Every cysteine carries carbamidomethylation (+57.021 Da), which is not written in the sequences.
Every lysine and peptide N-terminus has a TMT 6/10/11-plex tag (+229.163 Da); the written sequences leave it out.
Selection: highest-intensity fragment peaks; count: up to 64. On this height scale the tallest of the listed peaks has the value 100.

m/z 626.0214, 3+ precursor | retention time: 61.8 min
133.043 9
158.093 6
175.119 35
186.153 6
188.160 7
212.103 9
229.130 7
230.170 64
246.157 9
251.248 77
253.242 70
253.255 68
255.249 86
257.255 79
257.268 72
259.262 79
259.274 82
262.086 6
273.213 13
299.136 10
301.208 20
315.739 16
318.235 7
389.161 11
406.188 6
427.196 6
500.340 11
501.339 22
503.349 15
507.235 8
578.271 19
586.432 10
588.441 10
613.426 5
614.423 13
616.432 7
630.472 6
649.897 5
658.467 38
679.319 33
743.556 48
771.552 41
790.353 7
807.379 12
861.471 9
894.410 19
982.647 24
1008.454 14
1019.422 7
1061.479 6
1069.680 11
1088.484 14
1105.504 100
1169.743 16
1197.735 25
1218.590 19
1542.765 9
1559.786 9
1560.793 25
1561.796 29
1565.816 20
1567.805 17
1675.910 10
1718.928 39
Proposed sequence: AKLPNSQTATCAR (confidence 0.99)
PTMs: only the fixed ones
Monoisotopic mass: 1875.0402 Da
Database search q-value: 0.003
Observed mass: 1875.042 Da
Peptide ends: one end was not made by the enzyme
Marked peaks: imm C(cam) (133.04), y1-NH3 (158.09), y1 (175.12), y2-NH3 (229.13), whole tag (230.17), y2 (246.16), a1 (273.21), int PNS (299.14), b1 (301.21), y3-NH3 (389.16), y3 (406.19), int PNSQ (427.20), y4 (507.24), y5 (578.27), a2 (630.47), b8++ (649.90), b2 (658.47), y6 (679.32), a3 (743.56), b3 (771.55), y7-NH3 (790.35), y7 (807.38), y8 (894.41), b5 (982.65), y9 (1008.45), b6 (1069.68), y10-NH3 (1088.48), y10 (1105.50), a7 (1169.74), b7 (1197.74), y11 (1218.59)

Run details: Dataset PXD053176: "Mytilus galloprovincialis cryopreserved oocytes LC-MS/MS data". Organism: Mytilus galloprovincialis. Sample conditions: material: oocytes; multiplexed conditions: seawater control, DMSO 1.5 M, ethylene glycol 1.5 M, each cryoprotectant with flash freezing or monitored slow freezing; fraction: 7. Peptides were generated by digestion with trypsin. Acquired on LTQ Orbitrap Elite.